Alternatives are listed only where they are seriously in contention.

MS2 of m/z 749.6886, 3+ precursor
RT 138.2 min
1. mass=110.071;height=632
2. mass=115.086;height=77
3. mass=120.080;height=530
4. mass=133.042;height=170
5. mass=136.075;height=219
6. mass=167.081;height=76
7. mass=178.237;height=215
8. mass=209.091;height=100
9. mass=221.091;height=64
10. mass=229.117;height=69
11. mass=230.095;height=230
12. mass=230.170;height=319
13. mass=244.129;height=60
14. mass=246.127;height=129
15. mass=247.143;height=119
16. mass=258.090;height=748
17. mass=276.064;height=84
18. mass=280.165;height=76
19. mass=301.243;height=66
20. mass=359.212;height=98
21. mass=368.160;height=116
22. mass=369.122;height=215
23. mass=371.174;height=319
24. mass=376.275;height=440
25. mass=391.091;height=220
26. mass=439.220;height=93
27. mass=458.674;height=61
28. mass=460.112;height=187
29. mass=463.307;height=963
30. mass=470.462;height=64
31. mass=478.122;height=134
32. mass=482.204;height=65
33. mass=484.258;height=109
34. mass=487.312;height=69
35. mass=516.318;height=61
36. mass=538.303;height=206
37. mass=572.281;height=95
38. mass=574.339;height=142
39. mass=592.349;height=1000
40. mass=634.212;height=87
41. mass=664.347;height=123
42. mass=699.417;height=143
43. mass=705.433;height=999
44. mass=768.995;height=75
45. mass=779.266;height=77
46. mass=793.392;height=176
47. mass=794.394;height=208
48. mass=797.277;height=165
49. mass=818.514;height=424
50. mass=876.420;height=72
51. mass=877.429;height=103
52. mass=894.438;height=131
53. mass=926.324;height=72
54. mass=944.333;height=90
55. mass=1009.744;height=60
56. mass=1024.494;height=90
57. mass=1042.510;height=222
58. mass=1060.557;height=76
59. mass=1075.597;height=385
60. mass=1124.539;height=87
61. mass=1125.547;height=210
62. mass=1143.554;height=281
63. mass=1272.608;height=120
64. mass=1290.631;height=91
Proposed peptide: C(cam)DDSVGYFVEPC(cam)IIESK(tmt) [99%]
Mods: carbamidomethylation on C1, carbamidomethylation on C12 and a TMT 6/10/11-plex tag on K17
Monoisotopic mass: 2246.0438 Da
Share of listed intensity explained: 66%
Cleavages seen: 11 of 16
Protein: Multifunctional fusion protein (ALDH4A1, A0ABI7YPM2)
Peak annotations:
imm(F) 120.080
a1 133.042
imm(Y) 136.075
int. GY 221.091
int. VE 229.117
int. PC(cam)-CO 230.095
whole tag 230.170
int. SVG 244.129
int. FV 247.143
int. PC(cam) 258.090
b2 276.064
int. GYF 368.160
int. PC(cam)I 371.174
y1 376.275
b3 391.091
b4-H2O 460.112
y2 463.307
b4 478.122
int. PC(cam)II 484.258
y7²⁺ 538.303
y3-H2O 574.339
y3 592.349
b6 634.212
y4 705.433
b7-H2O 779.266
b7 797.277
y5 818.514
b8-H2O 926.324
y7 1075.597

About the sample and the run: The material is from Felis catus. Protease used: trypsin. Measured on Orbitrap Fusion Lumos.